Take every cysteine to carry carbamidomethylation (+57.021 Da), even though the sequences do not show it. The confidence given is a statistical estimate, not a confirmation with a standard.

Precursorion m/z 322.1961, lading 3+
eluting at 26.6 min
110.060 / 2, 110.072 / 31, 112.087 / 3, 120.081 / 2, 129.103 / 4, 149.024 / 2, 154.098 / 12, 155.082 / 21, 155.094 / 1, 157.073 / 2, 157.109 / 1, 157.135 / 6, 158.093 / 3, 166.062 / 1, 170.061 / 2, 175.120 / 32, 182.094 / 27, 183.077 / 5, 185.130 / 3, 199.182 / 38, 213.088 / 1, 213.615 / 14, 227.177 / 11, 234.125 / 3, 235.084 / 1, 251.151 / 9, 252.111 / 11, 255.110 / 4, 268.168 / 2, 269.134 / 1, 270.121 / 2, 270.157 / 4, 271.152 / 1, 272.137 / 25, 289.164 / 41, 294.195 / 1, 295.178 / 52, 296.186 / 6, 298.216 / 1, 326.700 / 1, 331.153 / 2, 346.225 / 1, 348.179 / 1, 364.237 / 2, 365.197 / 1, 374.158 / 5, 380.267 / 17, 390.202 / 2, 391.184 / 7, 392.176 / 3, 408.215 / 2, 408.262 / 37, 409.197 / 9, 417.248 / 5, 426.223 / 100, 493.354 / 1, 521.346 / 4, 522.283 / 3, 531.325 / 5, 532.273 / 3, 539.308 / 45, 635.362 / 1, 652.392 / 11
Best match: QALLIHNR
Probability correct: 0.99
Competing matches: n/a
PTMs: none; Elemental formula: C42H73N15O11; Precursor error: +5.2 ppm; Share of listed intensity explained: 81%; Taxon: Homo sapiens; Measured neutral mass: 963.566 Da
Fragment matches: 175.120 y1; 289.164 y2; 426.223 y3; 213.615 y3(2+); 539.308 y4; 270.157 y4(2+); 652.392 y5; 326.700 y5(2+); 157.109 y1-H2O; 158.093 y1-NH3; 271.152 y2-H2O; 272.137 y2-NH3; 408.215 y3-H2O; 409.197 y3-NH3; 522.283 y4-NH3; 635.362 y5-NH3; 182.094 b2-H2O; 183.077 b2-NH3; 295.178 b3-H2O; 408.262 b4-H2O; 521.346 b5-H2O; 157.135 internal AL-CO; 185.130 internal AL; 199.182 internal LL-CO; 227.177 internal LL; 251.151 internal IH; 252.111 internal HN; 298.216 internal ALL; 364.237 internal LIH; 365.197 internal IHN; 110.072 imm(H); 112.087 imm(R-NH3)

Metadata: The origin of the sample is Homo sapiens. Enzymatic digestion was performed using trypsin. Fragmentation method: HCD.